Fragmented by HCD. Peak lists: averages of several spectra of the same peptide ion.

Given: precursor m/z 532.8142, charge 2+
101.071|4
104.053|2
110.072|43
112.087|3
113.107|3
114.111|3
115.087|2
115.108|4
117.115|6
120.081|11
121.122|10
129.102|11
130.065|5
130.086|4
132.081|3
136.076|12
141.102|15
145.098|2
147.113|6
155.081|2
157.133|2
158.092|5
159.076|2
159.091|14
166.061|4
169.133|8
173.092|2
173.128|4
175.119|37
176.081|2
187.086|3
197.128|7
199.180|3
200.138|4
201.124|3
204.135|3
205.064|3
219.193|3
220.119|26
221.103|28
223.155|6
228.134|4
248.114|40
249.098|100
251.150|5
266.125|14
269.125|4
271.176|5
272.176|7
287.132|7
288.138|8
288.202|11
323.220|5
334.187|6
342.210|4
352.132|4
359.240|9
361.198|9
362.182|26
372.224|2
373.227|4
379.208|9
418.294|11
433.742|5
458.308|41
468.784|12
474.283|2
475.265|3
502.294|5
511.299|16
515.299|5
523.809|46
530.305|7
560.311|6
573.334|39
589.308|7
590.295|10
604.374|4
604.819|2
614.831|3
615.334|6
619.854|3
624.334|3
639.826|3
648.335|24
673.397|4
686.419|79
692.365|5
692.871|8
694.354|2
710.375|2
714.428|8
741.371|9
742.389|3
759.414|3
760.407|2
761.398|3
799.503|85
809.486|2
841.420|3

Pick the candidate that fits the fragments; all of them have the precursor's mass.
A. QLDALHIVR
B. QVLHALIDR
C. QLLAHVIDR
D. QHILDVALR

Choice D (QHILDVALR).

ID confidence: near certain, 99%
Labelled peaks: 175.12 is y1, 288.20 is y2, 359.24 is y3, 458.31 is y4, 573.33 is y5, 686.42 is y6, 799.50 is y7, 468.78 is y8++, 266.13 is b2, 379.21 is b3, 158.09 is y1-NH3, 271.18 is y2-NH3, 342.21 is y3-NH3, 248.11 is b2-H2O, 249.10 is b2-NH3, 361.20 is b3-H2O, 362.18 is b3-NH3, 474.28 is b4-H2O, 475.27 is b4-NH3, 589.31 is b5-H2O, 590.30 is b5-NH3, 759.41 is b7-H2O, 101.07 is a1, 523.81 is precursor-H2O++, 223.16 is internal HI-CO, 251.15 is internal HI, 110.07 is imm. H, 112.09 is imm. R-NH3, 760.41 is b7-H2O iso1